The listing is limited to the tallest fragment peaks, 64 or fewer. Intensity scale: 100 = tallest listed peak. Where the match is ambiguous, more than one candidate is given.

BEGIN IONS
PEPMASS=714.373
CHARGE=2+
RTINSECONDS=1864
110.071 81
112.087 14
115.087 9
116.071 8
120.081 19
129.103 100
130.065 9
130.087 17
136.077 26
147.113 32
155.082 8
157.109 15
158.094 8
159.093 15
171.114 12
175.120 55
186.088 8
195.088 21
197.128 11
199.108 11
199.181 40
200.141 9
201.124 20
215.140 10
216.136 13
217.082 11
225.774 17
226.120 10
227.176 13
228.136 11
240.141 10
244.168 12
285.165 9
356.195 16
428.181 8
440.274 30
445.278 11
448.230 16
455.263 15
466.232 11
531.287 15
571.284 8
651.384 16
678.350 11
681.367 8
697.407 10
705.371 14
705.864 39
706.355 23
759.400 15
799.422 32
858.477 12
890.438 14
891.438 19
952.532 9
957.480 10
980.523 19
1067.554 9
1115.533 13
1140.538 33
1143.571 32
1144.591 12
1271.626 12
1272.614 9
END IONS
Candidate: RQPLGEGLESWR
Confidence: 0.99
Modified residues: none | Formula: C62H98N20O19 | Theoretical neutral mass: 1426.7317 Da | Explained intensity: 23% | Cleavages seen: 6 of 11 | Observed mass: 1426.731 Da | Residues the ladder does not order: P3-E6, G7-E9
Peak identities: 175.120 -> y1, 448.230 -> y3, 1143.571 -> y10, 1271.626 -> y11, 285.165 -> b2, 681.367 -> b6, 980.523 -> b9, 1067.554 -> b10, 157.109 -> y1-H2O, 158.094 -> y1-NH3, 705.371 -> p-H2O++, 705.864 -> p-NH3++, 112.087 -> Imm-R-NH3, 159.093 -> Imm-W

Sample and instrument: Digested with trypsin. MS/MS fragmentation: HCD.